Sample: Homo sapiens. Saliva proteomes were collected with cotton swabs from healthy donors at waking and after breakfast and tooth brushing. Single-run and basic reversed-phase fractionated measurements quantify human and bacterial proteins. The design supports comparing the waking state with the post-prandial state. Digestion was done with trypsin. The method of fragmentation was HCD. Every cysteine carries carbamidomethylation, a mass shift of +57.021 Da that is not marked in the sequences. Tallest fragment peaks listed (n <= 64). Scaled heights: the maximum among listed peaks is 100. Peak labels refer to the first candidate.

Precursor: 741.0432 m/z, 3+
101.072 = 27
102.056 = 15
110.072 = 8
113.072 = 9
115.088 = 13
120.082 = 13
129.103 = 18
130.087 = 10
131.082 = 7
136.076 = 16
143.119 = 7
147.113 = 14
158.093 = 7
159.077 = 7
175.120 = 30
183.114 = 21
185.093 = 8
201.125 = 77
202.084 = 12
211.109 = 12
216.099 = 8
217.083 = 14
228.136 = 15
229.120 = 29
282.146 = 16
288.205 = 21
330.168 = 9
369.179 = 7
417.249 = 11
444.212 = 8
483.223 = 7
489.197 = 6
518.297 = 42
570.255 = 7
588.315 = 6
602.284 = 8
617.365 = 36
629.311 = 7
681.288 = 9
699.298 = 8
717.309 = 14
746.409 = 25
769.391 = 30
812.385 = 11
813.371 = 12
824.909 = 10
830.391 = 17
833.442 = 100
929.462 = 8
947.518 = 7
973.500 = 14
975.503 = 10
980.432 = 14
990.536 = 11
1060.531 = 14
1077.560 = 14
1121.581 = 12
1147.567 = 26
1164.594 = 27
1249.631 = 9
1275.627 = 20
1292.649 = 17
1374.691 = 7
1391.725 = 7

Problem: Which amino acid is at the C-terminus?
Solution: R = arginine.

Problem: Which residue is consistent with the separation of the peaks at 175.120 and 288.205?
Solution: Measured gap 113.085 versus residue mass 113.084: a match to leucine or isoleucine (L/I).

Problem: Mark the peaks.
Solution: 175.120 [y1], 288.205 [y2], 417.249 [y3], 518.297 [y4], 617.365 [y5], 746.409 [y6], 833.442 [y7], 990.536 [y8], 1077.560 [y9], 1164.594 [y10], 1292.649 [y11], 1391.725 [y12], 229.120 [b2], 717.309 [b7], 830.391 [b8], 929.462 [b9], 158.093 [y1-NH3], 973.500 [y8-NH3], 1060.531 [y9-NH3], 1147.567 [y10-NH3], 1275.627 [y11-NH3], 1374.691 [y12-NH3], 211.109 [b2-H2O], 282.146 [b3-H2O], 369.179 [b4-H2O], 483.223 [b5-H2O], 570.255 [b6-H2O], 699.298 [b7-H2O], 812.385 [b8-H2O], 813.371 [b8-NH3], 102.056 [a1], 201.125 [a2], 131.082 [int(AS-CO)], 159.077 [int(AS)], 202.084 [int(SN)], 216.099 [int(QS)], 217.083 [int(SE)], 228.136 [int(VQ)], 330.168 [int(SEL)], 444.212 [int(NSEL)], 101.072 [Q immonium]

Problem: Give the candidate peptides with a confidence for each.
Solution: {"EVASNSELVQSSR[+0.9840]SEVTELR": 0.99}

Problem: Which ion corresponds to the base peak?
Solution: At m/z 833.442: y7, corresponding to the last 7 residues (SEVTELR), charge 1+.